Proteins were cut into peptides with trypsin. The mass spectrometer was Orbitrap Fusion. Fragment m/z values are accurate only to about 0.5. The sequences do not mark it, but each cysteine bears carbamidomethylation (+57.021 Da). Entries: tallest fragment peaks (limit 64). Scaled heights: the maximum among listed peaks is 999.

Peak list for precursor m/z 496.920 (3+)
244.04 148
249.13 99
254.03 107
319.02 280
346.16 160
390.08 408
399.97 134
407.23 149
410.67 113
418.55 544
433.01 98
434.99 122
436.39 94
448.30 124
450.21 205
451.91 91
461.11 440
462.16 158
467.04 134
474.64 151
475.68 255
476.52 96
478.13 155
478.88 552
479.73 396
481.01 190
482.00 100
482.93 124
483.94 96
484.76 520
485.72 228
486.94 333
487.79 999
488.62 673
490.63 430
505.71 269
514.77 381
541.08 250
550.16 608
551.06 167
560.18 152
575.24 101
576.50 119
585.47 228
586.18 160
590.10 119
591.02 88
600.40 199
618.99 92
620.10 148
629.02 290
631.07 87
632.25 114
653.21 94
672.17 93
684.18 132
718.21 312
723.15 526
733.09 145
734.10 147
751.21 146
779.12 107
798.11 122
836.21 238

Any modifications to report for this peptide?
The answer is no.

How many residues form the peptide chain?
14 residues in total.

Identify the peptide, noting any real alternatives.
AHLLAYETEAASGR (confidence 0.99)

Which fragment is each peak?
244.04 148 unassigned
249.13 99 unassigned
254.03 107 unassigned
319.02 280 y3
346.16 160 y7++
390.08 408 y4
399.97 134 unassigned
407.23 149 unassigned
410.67 113 y8++
418.55 544 unassigned
433.01 98 unassigned
434.99 122 unassigned
436.39 94 unassigned
448.30 124 unassigned
450.21 205 b8++
451.91 91 unassigned
461.11 440 y5
462.16 158 y5 isotope
467.04 134 unassigned
474.64 151 unassigned
475.68 255 unassigned
476.52 96 unassigned
478.13 155 unassigned
478.88 552 unassigned
479.73 396 unassigned
481.01 190 unassigned
482.00 100 unassigned
482.93 124 unassigned
483.94 96 unassigned
484.76 520 unassigned
485.72 228 unassigned
486.94 333 unassigned
487.79 999 unassigned
488.62 673 unassigned
490.63 430 unassigned
505.71 269 unassigned
514.77 381 b9++
541.08 250 unassigned
550.16 608 b10++
551.06 167 unassigned
560.18 152 unassigned
575.24 101 unassigned
576.50 119 unassigned
585.47 228 unassigned
586.18 160 unassigned
590.10 119 y6
591.02 88 unassigned
600.40 199 unassigned
618.99 92 unassigned
620.10 148 unassigned
629.02 290 unassigned
631.07 87 unassigned
632.25 114 unassigned
653.21 94 unassigned
672.17 93 unassigned
684.18 132 unassigned
718.21 312 unassigned
723.15 526 unassigned
733.09 145 unassigned
734.10 147 unassigned
751.21 146 unassigned
779.12 107 unassigned
798.11 122 unassigned
836.21 238 unassigned

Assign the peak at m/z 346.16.
m/z 346.16, ion y7++, the last 7 residues (TEAASGR), charge 2+.

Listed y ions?
y3, y4, y5, y6, y7 and y8.